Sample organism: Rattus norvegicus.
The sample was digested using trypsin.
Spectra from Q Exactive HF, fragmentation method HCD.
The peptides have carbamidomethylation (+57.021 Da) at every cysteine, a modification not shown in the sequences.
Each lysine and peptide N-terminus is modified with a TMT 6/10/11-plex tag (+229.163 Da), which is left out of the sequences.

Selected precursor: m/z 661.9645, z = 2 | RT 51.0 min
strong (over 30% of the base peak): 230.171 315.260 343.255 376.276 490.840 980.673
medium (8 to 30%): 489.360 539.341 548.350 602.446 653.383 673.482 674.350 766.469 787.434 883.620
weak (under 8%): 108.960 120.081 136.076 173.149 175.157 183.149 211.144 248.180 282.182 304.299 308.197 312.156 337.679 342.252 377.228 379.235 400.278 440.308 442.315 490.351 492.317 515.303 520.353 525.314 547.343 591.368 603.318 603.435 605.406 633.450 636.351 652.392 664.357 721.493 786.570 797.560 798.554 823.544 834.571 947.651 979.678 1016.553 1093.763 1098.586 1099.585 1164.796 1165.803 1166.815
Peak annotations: 376.276 [y1 +K]; 489.360 [y2 +L]; 602.446 [y3 +L]; 673.482 [y4 +A]; 786.570 [y5 +L]; 883.620 [y6 +P]; 442.315 [y6²⁺]; 980.673 [y7 +P]; 490.840 [y7²⁺]; 343.255 [b1 +L]; 440.308 [b2 +P]; 834.571 [b6]; 947.651 [b7 +L]; 315.260 [a1]; 183.149 [internal-PL-CO]; 211.144 [internal-PL]; 282.182 [internal-PLA]; 308.197 [internal-PPL]; 379.235 [internal-PPLA]; 492.317 [internal-PPLAL]; 605.406 [internal-PPLALL]; 230.171 [cleaved tag]
Rank 1: LPPLALLK (99%)
Formula: C59[13C]8H117N11[15N]2O13
Theoretical neutral mass: 1321.9103 Da
Bond coverage: 7 of 7
Measured neutral mass: 1321.914 Da
Order not shown by the fragments: none